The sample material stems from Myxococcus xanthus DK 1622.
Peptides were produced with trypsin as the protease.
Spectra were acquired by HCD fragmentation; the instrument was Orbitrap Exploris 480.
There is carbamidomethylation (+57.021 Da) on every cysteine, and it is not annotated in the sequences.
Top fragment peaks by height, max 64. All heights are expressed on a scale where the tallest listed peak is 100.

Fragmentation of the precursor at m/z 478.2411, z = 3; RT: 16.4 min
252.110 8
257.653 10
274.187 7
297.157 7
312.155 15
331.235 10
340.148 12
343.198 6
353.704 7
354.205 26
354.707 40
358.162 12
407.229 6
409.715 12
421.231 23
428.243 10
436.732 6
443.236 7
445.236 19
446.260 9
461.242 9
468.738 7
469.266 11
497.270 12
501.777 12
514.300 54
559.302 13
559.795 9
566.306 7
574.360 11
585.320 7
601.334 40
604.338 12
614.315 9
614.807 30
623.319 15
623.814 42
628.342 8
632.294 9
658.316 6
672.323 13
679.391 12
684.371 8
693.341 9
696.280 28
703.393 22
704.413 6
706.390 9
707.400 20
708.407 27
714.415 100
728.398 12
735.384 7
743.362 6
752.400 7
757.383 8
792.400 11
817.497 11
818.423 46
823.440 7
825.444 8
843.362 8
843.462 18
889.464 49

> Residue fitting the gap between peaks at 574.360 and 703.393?
Subtraction gives 129.033, which matches the residue mass of glutamate (E) (129.043).

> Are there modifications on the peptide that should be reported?
Yes, it bears deamidation on N7.

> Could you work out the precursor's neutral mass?
1431.701 Da, i.e. (m/z − 1.00728) × 3.

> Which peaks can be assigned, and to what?
331.235  y(3)
340.148  EDI-H2O internal
343.198  y(6)-H2O 2+
358.162  EDI internal
409.715  y(7) 2+
428.243  y(4)-H2O
445.236  y(8) 2+
446.260  y(4)
501.777  y(9) 2+
574.360  y(5)
614.807  y(11)-H2O 2+
623.814  y(11) 2+
703.393  y(6)
818.423  y(7)
889.464  y(8)

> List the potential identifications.
SVEDIAN[+0.9840]EKDLAK
Estimated probability: 0.99
Alternatives: none in contention